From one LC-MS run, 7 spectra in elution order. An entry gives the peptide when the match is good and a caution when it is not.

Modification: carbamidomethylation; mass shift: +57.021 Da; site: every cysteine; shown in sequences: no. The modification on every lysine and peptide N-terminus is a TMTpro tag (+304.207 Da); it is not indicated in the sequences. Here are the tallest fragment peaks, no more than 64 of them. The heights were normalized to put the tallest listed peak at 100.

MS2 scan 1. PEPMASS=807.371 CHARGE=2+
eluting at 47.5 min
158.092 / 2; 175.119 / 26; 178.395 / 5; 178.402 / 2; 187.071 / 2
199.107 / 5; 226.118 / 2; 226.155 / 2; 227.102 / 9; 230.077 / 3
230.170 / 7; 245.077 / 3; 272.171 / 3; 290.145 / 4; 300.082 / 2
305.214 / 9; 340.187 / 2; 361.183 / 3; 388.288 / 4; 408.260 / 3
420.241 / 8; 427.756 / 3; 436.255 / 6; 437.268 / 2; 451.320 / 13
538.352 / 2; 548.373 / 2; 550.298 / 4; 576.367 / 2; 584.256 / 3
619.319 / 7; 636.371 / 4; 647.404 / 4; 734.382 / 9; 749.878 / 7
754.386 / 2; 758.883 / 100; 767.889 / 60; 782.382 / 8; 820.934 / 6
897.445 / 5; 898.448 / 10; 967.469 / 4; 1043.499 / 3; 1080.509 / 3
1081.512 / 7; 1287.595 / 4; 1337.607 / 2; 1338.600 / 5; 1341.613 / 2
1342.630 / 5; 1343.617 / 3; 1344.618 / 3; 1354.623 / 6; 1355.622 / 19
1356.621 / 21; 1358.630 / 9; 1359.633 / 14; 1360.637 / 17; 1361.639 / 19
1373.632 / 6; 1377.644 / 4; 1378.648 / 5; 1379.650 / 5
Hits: {"MNS(ph)YPYLADR": "90%"}
Mods: phosphorylation on S3
Monoisotopic mass: 1612.7281 Da
Matched intensity: 17%
Source protein: RNA-binding protein 7 (RBM7, Q9Y580)
Organism: Homo sapiens
Assigned peaks: 175.12 is y1, 734.38 is y6, 305.21 is whole tag, 782.38 is b4-H3PO4, 619.32 is b3-H3PO4, 436.26 is b1, 897.45 is y7, 290.15 is y2, 550.30 is b2, 361.18 is y3, 1080.51 is y9-H3PO4, 408.26 is a1, 158.09 is y1-NH3

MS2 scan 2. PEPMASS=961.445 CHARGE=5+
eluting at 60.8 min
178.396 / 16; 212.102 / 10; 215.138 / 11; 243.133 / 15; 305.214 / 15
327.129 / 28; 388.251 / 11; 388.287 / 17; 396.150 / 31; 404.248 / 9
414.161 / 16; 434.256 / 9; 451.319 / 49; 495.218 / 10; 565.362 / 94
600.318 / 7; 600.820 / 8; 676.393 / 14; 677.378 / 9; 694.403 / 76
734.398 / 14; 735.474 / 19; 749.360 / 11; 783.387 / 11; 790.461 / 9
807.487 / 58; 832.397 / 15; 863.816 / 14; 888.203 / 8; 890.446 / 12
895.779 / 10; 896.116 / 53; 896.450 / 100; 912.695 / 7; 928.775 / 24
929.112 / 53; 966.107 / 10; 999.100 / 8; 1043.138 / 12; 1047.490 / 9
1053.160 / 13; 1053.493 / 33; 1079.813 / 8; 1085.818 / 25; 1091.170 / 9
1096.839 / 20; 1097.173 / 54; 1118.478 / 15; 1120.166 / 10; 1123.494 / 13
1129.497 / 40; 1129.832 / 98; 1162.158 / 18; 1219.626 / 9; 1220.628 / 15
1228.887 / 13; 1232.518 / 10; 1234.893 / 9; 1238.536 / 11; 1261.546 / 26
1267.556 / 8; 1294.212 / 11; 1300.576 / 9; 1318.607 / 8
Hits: {"EGEET(ph)EGS(ph)EEDDKENDKTEEMPNDSVLENK": "50%", "EGEET(ph)EGSEEDDKENDKTEEMPNDS(ph)VLENK": "20%", "EGEET(ph)EGSEEDDKENDKT(ph)EEMPNDSVLENK": "5%", "EGEETEGS(ph)EEDDKENDKTEEMPNDS(ph)VLENK": "5%"}
Localization is not certain.
Assigned peaks for the first candidate: 565.36 is y2, 694.40 is y3, 807.49 is y4, 451.32 is y1, 327.13 is int PND, 1162.16 is b21 3+, 414.16 is int PNDS, 305.21 is whole tag, 1118.48 is b20 3+, 832.40 is b5-H3PO4, 676.39 is y3-H2O, 749.36 is b4, 1232.52 is b23 3+, 404.25 is y4 2+, 677.38 is y3-NH3, 790.46 is y4-NH3, 434.26 is b1

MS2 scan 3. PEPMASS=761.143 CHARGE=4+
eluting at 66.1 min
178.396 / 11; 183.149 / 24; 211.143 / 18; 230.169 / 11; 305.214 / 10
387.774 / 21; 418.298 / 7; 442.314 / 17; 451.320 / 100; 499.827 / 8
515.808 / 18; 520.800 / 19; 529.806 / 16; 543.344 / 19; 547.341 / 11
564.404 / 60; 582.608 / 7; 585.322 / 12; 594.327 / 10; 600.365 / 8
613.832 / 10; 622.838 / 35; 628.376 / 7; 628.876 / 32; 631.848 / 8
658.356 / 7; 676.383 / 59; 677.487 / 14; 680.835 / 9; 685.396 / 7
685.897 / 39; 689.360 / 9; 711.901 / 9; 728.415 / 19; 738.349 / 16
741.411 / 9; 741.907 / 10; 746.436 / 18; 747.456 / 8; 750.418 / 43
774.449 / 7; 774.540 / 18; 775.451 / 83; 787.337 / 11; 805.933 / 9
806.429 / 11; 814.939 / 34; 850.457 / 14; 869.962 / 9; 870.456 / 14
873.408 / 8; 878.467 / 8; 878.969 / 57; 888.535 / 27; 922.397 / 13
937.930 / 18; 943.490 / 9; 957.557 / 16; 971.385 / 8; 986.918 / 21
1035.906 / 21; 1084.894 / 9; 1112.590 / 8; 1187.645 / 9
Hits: {"LEEVLS(ph)TEGAEENGNSDKK": "85%", "LEEVLST(ph)EGAEENGNSDKK": "15%"}
Localization is not certain.
Mods: phosphorylation on S6
Monoisotopic mass: 3040.5423 Da
Matched intensity: 55%
Source protein: Protein phosphatase 1G (PPM1G, O15355)
Organism: Homo sapiens
Assigned peaks for the first candidate: 451.32 is y1, 775.45 is b4, 676.38 is b3, 878.97 is y11 2+, 750.42 is y8 2+, 685.90 is y7 2+, 814.94 is y9 2+, 628.88 is y6 2+, 888.54 is b5, 543.34 is y4 2+, 442.31 is y2 2+, 957.56 is b6-H3PO4, 850.46 is y10 2+, 870.46 is y11-NH3 2+, 547.34 is b2, 806.43 is y9-NH3 2+, 741.91 is y8-NH3 2+, 305.21 is whole tag, 943.49 is y12 2+, 741.41 is y8-H2O 2+, 869.96 is y11-H2O 2+, 805.93 is y9-H2O 2+, 1187.65 is b8-H3PO4, 600.37 is y5 2+, 747.46 is a4, 499.83 is y3 2+, 418.30 is b1

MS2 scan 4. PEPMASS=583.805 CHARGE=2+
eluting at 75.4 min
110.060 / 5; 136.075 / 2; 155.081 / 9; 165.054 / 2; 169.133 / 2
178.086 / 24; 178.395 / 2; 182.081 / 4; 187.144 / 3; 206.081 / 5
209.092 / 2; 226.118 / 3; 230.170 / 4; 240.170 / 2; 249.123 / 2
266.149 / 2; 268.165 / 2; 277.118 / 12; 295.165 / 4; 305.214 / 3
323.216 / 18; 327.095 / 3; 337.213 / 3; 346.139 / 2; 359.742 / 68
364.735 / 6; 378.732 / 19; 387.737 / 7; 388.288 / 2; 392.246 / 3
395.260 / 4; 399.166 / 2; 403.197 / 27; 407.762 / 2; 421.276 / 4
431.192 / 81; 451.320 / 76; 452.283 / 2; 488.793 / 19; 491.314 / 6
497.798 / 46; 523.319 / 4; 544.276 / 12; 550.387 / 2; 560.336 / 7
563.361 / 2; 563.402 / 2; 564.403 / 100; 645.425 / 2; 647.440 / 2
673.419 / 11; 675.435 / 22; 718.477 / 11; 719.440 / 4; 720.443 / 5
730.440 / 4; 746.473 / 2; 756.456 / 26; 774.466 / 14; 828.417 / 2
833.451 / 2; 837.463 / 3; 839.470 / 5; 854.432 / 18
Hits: {"SVS(ph)LTIY": "90%"}
Mods: phosphorylation on S3
Monoisotopic mass: 1165.5956 Da
Matched intensity: 10%
Source protein: Wee1-like protein kinase (WEE1, P30291)
Organism: Homo sapiens
Assigned peaks: 854.43 is b5-H2O, 774.47 is b5-H3PO4, 673.42 is b4-H3PO4, 560.34 is b3-H3PO4, 491.31 is b2, 182.08 is y1, 295.17 is y2, 392.25 is b1, 305.21 is whole tag, 136.08 is imm. Y

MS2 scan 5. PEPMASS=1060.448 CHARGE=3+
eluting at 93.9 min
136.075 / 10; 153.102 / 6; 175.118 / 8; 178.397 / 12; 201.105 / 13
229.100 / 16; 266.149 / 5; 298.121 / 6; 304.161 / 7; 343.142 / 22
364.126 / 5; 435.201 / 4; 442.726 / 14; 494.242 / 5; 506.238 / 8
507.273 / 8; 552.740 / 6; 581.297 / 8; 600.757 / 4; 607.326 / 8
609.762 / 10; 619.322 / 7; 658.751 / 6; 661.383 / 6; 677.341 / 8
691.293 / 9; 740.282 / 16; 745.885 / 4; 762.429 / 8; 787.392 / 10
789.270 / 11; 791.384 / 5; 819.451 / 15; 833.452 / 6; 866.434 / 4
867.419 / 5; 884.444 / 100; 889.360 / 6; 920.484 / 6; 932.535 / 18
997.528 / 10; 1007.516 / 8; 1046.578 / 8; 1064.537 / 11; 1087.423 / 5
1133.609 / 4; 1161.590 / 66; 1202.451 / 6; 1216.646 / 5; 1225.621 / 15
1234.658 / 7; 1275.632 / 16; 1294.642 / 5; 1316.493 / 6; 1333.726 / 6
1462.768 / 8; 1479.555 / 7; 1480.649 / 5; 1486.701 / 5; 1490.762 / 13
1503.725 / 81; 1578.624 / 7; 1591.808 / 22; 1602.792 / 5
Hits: {"SDS(ph)TNS(ph)EDNYVPMNPGSSTLLAMER": "60%", "SDST(ph)NS(ph)EDNYVPMNPGSSTLLAMER": "30%", "S(ph)DSTNS(ph)EDNYVPMNPGSSTLLAMER": "5%"}
Localization is not certain.
Source protein: GRB2-associated-binding protein 2 (GAB2, Q9UQC2)
Organism: Homo sapiens
Assigned peaks for the first candidate: 1503.73 is y14, 1161.59 is y11, 343.14 is int PMN, 1275.63 is y12, 229.10 is int PM, 201.11 is int PM-CO, 1064.54 is y10, 136.08 is imm. Y, 677.34 is b4-H3PO4, 1007.52 is y9, 175.12 is y1, 581.30 is y11 2+, 506.24 is y4, 507.27 is b2, 1578.62 is b11-H3PO4, 619.32 is y5, 304.16 is y2, 1479.56 is b10-H3PO4, 920.48 is y8, 1316.49 is b9-H3PO4, 889.36 is b5, 1202.45 is b8-H3PO4, 833.45 is y7, 1486.70 is y14-NH3, 1087.42 is b7-H3PO4, 1602.79 is y15, 791.38 is b5-H3PO4, 435.20 is y3

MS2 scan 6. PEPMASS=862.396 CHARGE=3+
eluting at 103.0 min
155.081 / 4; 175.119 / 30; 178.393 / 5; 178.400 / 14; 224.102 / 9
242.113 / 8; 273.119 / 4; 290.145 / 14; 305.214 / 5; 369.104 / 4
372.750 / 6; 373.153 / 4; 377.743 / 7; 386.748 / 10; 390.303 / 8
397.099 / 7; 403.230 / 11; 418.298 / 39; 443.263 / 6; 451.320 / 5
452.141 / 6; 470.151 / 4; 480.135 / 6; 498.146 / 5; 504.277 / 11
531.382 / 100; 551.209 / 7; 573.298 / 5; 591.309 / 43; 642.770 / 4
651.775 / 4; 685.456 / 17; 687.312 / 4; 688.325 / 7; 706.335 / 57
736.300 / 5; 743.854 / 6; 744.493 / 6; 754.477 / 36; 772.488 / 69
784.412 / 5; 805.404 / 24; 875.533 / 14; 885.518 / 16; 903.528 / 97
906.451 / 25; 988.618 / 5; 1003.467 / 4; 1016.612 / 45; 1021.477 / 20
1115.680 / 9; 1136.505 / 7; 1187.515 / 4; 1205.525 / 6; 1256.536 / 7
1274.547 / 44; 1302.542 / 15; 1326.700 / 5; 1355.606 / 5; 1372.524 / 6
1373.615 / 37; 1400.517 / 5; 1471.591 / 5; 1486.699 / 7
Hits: {"ILPGSMIVS(ph)S(ph)DDTVDSTIDR": "99%"}
Mods: phosphorylation on S9 and phosphorylation on S10
Monoisotopic mass: 2584.1705 Da
Matched intensity: 76%
Source protein: Lariat debranching enzyme (DBR1, Q9UK59)
Organism: Homo sapiens
Assigned peaks: 531.38 is b2, 903.53 is b6, 772.49 is b5, 706.34 is y6, 1016.61 is b7, 591.31 is y5, 418.30 is b1, 754.48 is b5-H2O, 175.12 is y1, 906.45 is y8, 805.40 is y7, 1021.48 is y9, 685.46 is b4, 885.52 is b6-H2O, 875.53 is a6, 290.15 is y2, 504.28 is y4, 403.23 is y3, 224.10 is int PGS-H2O, 1115.68 is b8, 390.30 is a1, 242.11 is int PGS, 1136.51 is y10, 688.33 is y6-H2O, 1205.53 is y11-H3PO4, 744.49 is a5, 1372.52 is y12-H3PO4, 1471.59 is y13-H3PO4, 988.62 is a7, 736.30 is y13-H3PO4 2+, 573.30 is y5-H2O, 305.21 is whole tag, 373.15 is int PGSM, 155.08 is int PG, 1003.47 is y9-H2O, 273.12 is y2-NH3

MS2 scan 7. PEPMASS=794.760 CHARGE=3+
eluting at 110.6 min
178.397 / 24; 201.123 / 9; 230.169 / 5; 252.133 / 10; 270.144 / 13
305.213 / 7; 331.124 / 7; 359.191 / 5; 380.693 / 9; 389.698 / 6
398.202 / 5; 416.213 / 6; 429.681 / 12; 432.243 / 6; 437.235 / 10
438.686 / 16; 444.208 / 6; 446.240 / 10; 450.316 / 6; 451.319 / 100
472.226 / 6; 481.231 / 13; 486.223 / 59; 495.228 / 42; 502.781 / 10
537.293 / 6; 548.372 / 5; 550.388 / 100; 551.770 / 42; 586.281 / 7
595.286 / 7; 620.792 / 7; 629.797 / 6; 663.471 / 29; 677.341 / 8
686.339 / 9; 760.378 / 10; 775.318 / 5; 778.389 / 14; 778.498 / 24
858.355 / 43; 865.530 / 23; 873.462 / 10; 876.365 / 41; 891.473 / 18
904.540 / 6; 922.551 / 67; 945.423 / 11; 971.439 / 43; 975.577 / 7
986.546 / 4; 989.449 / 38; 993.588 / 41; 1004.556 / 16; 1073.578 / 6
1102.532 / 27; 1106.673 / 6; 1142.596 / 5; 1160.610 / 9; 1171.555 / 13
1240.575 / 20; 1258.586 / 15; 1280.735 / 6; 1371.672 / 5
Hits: {"SS(ph)SETILSSLAGSDIVK": "35%", "S(ph)SSETILSSLAGSDIVK": "35%", "SSS(ph)ETILSSLAGSDIVK": "30%"}
Localization is not certain.
Source protein: Cerebellar degeneration-related protein 2 (CDR2, Q01850)
Organism: Homo sapiens
Assigned peaks for the first candidate: 451.32 is y1, 550.39 is y2, 922.55 is y6, 971.44 is b6-H2O, 858.36 is b5-H2O, 876.37 is b5, 993.59 is y7, 989.45 is b6, 663.47 is y3, 1102.53 is b7, 778.50 is y4, 865.53 is y5, 891.47 is b6-H3PO4, 1004.56 is b7-H3PO4, 1258.59 is b9-H2O, 778.39 is b5-H3PO4, 1171.56 is b8-H2O, 201.12 is int LS, 677.34 is b4-H3PO4, 305.21 is whole tag, 975.58 is y7-H2O, 331.12 is int AGSD, 904.54 is y6-H2O, 1106.67 is y8, 1280.74 is y10, 1371.67 is b10-H2O, 359.19 is int SSLA, 775.32 is b4

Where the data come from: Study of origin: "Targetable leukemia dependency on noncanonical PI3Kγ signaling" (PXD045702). Sample origin: Homo sapiens. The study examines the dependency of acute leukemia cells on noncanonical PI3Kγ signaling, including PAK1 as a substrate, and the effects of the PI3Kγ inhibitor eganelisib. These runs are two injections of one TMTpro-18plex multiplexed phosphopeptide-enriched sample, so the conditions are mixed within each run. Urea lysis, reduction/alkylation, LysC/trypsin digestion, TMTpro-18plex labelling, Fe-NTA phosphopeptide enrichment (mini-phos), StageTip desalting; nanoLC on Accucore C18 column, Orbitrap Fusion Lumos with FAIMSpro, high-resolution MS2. Sample details: extract: phosphopeptide enrichment (Fe-NTA). Peptides were generated by digestion with trypsin. Instrument: Orbitrap Fusion Lumos; fragmentation: HCD.